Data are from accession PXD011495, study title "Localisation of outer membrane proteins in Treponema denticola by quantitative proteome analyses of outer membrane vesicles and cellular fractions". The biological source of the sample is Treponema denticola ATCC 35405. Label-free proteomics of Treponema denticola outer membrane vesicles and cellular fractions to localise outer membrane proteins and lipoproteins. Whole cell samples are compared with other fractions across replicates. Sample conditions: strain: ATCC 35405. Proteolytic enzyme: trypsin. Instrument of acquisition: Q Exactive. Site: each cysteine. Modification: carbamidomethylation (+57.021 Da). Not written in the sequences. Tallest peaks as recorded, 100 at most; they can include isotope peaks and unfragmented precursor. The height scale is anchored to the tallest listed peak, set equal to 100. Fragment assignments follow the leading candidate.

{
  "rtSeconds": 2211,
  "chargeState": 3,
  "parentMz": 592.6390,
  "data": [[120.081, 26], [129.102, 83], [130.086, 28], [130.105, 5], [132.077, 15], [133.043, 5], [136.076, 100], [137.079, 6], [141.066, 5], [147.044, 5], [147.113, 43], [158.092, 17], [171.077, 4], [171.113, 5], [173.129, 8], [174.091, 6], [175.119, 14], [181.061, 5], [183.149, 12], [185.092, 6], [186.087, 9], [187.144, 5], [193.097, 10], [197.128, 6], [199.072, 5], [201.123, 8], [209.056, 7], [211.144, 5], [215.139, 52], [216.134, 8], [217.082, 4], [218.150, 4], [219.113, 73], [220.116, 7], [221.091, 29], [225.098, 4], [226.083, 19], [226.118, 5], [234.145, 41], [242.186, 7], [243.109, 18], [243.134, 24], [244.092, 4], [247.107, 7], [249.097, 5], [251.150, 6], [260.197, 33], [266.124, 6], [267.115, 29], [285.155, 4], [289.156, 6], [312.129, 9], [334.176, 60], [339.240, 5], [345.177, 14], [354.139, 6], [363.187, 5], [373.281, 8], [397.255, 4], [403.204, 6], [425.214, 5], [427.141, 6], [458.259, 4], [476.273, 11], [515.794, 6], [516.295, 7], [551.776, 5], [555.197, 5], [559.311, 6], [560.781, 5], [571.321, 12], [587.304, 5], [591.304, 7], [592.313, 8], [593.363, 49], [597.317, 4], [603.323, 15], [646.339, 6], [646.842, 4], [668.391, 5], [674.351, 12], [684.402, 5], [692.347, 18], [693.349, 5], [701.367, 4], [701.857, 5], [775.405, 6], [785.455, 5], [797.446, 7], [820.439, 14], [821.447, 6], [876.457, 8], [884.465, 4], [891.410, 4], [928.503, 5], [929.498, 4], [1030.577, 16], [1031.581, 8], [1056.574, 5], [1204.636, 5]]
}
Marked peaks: 147.113 -> y1 +K, 234.145 -> y2 +S, 363.187 -> y3 +E, 476.273 -> y4 +I, 692.347 -> y6 +TD, 820.439 -> y7 +K, 1030.577 -> y9 +PI, 515.794 -> y9++, 559.311 -> y10++ +S, 1204.636 -> y11 +S, 646.339 -> y12++ +S, 243.134 -> b2 +LE, 129.102 -> y1-H2O, 130.086 -> y1-NH3, 216.134 -> y2-H2O, 345.177 -> y3-H2O, 458.259 -> y4-H2O, 701.367 -> y13-H2O++, 701.857 -> y13-NH3++, 215.139 -> a2, 339.240 -> int PIK, 130.105 -> y1-H2O iso1, 516.295 -> y9++ iso1, 646.842 -> y12++ iso1, 693.349 -> y6 iso1, 821.447 -> y7 iso1, 1031.581 -> y9 iso1
Likeliest peptide: LENQSSSPIKTDIESK
Posterior probability: 99%
Elemental formula: C74H126N20O30
Calculated mass: 1774.8949 Da
Matched intensity: 34%
Bond coverage: 11 of 15
Protein: Flagellar biosynthesis protein FlhF (flhF, Q3V8B4)
Order not fixed by the main ion series: L1-E2, N3-Q4, P8-I9, T11-D12